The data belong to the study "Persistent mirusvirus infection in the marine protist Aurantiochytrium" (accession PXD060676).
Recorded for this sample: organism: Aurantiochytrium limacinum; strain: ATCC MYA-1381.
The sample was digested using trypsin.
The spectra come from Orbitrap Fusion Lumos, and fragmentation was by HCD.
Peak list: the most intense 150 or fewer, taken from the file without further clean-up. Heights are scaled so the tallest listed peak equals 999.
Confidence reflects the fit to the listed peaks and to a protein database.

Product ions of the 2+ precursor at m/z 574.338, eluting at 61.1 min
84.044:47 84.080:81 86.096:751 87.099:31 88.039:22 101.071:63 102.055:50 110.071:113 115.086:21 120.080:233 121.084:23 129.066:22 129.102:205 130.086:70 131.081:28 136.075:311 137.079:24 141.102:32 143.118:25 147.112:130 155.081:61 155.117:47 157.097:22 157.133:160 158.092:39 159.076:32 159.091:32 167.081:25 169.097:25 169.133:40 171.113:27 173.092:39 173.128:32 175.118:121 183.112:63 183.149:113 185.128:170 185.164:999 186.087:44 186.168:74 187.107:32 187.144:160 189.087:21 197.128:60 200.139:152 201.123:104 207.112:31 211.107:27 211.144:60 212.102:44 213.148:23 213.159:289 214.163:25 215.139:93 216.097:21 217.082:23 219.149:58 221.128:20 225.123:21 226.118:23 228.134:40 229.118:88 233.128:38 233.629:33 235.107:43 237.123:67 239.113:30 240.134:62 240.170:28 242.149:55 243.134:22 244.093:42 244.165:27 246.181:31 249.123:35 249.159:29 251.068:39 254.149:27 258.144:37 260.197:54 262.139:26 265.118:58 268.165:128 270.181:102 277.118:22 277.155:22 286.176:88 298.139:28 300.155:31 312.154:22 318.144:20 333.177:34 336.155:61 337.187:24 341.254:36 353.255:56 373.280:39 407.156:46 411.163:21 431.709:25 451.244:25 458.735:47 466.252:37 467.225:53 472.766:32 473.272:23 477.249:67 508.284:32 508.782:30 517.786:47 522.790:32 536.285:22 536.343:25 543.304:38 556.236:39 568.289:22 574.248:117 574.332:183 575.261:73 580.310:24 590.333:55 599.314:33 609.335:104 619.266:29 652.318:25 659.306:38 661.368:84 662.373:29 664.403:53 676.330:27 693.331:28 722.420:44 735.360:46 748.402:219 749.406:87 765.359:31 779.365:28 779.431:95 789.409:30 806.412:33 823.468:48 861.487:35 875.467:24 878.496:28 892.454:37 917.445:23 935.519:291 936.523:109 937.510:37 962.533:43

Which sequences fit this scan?
LVGVDQYLLK (prob. 0.99)

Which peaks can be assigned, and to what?
185.164 = a2+; 86.096 = imm L/I; 136.075 = imm Y; 935.519 = y8+; 213.159 = b2+; 129.102 = y1-H2O+; 147.112 = y1+; 936.523 = y8+ iso1; 270.181 = b3+; 779.431 = y6+; 84.080 = imm K-NH3; 186.168 = a2+ iso1; 130.086 = y1-NH3+; 101.071 = imm Q; 260.197 = y2+; 664.403 = y5+; 84.044 = imm Q-NH3; 407.156 = int(DQY); 373.280 = y3+; 87.099 = imm L/I iso1; 878.496 = y7+; 536.343 = y4+; 214.163 = b2+ iso1; 137.079 = imm Y iso1; 88.039 = imm D

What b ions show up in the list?
b2 and b3.